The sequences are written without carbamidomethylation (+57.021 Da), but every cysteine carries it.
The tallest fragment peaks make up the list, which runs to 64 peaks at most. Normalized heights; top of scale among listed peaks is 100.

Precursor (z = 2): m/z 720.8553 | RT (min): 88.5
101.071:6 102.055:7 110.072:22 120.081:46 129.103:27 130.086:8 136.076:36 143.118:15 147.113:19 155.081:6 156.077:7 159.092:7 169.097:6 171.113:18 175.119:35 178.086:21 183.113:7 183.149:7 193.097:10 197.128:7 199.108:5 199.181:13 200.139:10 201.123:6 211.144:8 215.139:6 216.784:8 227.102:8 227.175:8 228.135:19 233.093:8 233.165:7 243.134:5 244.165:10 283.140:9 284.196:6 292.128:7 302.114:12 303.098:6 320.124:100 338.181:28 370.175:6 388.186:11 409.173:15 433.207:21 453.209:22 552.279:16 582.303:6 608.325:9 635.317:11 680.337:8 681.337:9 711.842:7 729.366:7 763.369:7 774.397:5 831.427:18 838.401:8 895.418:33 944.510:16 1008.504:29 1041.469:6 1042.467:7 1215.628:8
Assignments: 129.103 y1-H2O; 130.086 y1-NH3; 136.076 immonium Y; 147.113 y1; 178.086 a1; 284.196 internal ILG; 292.128 a2; 302.114 b2-H2O; 303.098 b2-NH3; 320.124 b2; 409.173 y3; 433.207 b3; 774.397 y7-CH4SO; 838.401 y7; 895.418 y8; 944.510 y9-CH4SO; 1008.504 y9
Best candidate: [+42.0106]-YNILGTNTIM[+15.9949]DK
Chance of being right: 80%
Observed mass: 1439.696 Da

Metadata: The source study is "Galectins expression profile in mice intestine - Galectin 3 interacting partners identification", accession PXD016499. The sample originates from Mus musculus. The digesting enzyme was trypsin. Precursor fragmentation: HCD.